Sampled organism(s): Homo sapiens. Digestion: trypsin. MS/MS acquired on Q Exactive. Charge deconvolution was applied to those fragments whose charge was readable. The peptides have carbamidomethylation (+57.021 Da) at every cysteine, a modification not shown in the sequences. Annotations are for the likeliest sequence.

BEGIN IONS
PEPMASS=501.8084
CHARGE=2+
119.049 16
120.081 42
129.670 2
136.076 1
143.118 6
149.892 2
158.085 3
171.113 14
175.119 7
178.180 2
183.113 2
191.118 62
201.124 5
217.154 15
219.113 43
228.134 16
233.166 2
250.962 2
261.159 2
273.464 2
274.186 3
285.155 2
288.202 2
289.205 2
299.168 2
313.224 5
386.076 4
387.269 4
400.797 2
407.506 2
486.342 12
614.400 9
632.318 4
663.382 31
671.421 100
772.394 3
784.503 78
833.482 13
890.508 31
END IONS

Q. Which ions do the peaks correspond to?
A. y6 (671.421), y7 (784.503), a2 (191.118), b2 (219.113), imm. F (120.081), int. QV (228.134), int. LG (171.113), y4 (486.342), y5 (614.400), y1 (175.119), int. LG-CO (143.118), y3 (387.269), y2 (274.186), int. FL-CO (233.166), int. FL (261.159), int. GQV (285.155)

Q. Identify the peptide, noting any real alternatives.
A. AFLGQVLVR, probability 99%

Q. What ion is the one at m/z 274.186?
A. m/z 274.186 corresponds to y2, i.e. the last 2 residues (VR), charge 1+.